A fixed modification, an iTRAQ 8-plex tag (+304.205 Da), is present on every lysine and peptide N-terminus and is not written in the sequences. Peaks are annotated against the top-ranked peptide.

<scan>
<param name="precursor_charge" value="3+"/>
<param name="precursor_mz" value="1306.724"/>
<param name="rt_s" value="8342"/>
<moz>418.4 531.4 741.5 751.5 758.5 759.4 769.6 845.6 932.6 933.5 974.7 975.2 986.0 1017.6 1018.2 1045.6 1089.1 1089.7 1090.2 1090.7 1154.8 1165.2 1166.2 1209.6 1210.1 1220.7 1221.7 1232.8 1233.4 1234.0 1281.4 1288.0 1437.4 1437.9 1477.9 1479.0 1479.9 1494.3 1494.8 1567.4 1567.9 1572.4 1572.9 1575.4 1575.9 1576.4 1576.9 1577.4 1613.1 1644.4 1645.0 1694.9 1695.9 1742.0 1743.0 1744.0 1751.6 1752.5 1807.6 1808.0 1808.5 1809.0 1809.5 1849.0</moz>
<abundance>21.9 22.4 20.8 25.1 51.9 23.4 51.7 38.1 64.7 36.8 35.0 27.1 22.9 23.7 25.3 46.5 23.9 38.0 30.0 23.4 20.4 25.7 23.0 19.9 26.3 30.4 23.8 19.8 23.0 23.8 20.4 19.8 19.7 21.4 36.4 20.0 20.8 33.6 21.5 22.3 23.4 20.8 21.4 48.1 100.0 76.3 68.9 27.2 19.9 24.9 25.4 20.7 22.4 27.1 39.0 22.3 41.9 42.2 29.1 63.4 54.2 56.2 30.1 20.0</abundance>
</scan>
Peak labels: 758.5 (y7), 845.6 (y8 +S), 932.6 (y9 +S), 1045.6 (y10 +L), 1477.9 (y11 +K), 974.7 (y15^2), 1089.1 (y17^2 +ND), 1575.4 (y26^2), 418.4 (b1 +I), 531.4 (b2 +I), 769.6 (b4 +TH), 1742.0 (b13), 986.0 (b15^2 +ND), 1437.4 (b20^2), 1494.3 (b21^2 +L), 751.5 (b4-H2O), 741.5 (a4 or y7-NH3), 759.4 (y7 iso1), 933.5 (y9 iso1), 1479.0 (y11 iso1)
Suggested sequence: IITHPNFNGNTLDNDIMLIKLSSPATLNSR (90%)
Modifications: only the fixed ones | Elemental formula: C158[13C]14H285N47[15N]2O52S | Calculated monoisotopic mass: 3917.1294 Da | Explained intensity: 33% | Bond coverage: 10 of 29 | From protein: Trypsin (P00761) | Position in protein: 78-107 | Species: Sus scrofa | Observed mass: 3917.150 Da

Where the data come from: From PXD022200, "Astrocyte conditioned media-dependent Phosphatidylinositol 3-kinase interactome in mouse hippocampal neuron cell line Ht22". The sample was sourced from Mus musculus. The study asks which proteins bind neuronal PI3K in response to astrocyte-secreted signals. Protein digestion was performed with trypsin. The instrument in this experiment was Orbitrap Fusion; ions were fragmented by CID. Expect fragment mass errors of up to 0.5 m/z.